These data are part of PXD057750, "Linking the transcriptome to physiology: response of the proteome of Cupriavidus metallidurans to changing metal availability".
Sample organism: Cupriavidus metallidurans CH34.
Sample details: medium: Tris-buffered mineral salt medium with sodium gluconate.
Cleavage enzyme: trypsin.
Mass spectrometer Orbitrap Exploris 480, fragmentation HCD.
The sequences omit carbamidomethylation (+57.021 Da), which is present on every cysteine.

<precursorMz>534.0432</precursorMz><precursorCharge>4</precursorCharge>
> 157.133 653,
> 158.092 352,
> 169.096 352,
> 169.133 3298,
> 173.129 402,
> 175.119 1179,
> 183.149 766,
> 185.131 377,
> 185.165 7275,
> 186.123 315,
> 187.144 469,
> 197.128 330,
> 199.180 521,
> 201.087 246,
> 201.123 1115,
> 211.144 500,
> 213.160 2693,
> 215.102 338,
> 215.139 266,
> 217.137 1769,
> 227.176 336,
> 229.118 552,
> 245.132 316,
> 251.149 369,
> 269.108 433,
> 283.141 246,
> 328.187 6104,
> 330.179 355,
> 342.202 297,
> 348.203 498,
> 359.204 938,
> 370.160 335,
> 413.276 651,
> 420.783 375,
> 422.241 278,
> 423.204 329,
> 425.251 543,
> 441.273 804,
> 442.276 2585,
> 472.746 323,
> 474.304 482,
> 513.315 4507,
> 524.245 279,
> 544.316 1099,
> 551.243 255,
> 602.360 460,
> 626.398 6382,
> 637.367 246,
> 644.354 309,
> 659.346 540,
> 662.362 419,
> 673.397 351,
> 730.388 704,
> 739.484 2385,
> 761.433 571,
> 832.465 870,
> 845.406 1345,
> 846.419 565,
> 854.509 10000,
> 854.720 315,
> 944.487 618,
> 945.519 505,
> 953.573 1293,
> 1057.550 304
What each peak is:
175.119	y1 +R
359.204	y3 +PS
544.316	y5 +GK
659.346	y6 +N[Deamidated]
330.179	y6 2+
730.388	y7 +A
845.406	y8 +D
423.204	y8 2+
944.487	y9 +V
472.746	y9 2+
1057.550	y10 +L
245.132	b2 +LM
158.092	y1-NH3
662.362	y13-H2O 2+
217.137	a2
Leading candidate: LMPLHISNVALVDAN[Deamidated]GKPSR - 90%
Monoisotopic mass: 2132.1412 Da
Explained intensity: 14%
Bond coverage: 9 of 19
From protein: Large ribosomal subunit protein uL24 (rplX, Q1LI48)